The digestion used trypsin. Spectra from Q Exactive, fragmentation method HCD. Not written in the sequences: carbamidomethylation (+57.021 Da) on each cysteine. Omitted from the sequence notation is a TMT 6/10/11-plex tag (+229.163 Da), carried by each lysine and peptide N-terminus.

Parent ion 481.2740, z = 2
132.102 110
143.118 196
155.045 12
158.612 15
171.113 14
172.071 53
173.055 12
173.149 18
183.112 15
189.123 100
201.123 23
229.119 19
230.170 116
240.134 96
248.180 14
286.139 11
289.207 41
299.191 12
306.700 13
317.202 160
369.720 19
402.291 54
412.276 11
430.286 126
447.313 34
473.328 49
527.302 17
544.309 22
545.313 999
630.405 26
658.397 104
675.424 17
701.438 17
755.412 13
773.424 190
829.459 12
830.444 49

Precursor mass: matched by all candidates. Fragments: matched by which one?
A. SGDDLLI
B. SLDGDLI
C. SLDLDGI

Option C, SLDLDGI. The b and y ion matches total 3 for A, 5 for B and 8 for C.

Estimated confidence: firm
Identified fragments: 132.102: y1+, 171.113: y2-H2O+, 173.055: internal DG, 189.123: y2+, 201.123: internal LD-CO, 229.119: internal LD, 230.170: cleaved tag, 286.139: y3-H2O+, 289.207: a1+, 317.202: b1+, 402.291: a2+, 412.276: b2-H2O+, 430.286: b2+, 527.302: b3-H2O+, 545.313: b3+, 630.405: a4+, 658.397: b4+, 755.412: b5-H2O+, 773.424: b5+, 830.444: b6+